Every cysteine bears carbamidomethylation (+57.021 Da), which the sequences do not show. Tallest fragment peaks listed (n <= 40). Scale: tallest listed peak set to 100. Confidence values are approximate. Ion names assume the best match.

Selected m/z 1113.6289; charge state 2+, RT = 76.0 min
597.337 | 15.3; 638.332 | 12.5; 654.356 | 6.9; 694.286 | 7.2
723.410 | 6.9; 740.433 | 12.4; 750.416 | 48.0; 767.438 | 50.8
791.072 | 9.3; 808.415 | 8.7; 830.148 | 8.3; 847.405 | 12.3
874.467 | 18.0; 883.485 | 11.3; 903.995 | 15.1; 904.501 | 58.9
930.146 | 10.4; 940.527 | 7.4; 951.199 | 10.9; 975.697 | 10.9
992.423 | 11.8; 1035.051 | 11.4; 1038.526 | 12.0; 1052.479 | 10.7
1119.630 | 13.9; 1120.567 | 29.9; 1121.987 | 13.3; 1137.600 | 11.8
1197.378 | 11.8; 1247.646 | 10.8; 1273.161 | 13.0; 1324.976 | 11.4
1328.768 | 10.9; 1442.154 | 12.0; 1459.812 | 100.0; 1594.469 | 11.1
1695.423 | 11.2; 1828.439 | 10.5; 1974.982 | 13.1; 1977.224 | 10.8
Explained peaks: y13 at 1459.812; b8 at 767.438; b8-NH3 at 750.416; y8 at 874.467; b6 at 597.337; b7 at 654.356
Ranking:
- VIANQAGIPLLYVPLEAVMSK	about even

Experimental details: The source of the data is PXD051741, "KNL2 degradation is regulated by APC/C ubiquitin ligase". The sample analysed here came from Arabidopsis thaliana. The sample: extract: IgG bead affinity purification, in-gel tryptic digest. Proteins were proteolysed with trypsin. Acquisition instrument: maXis.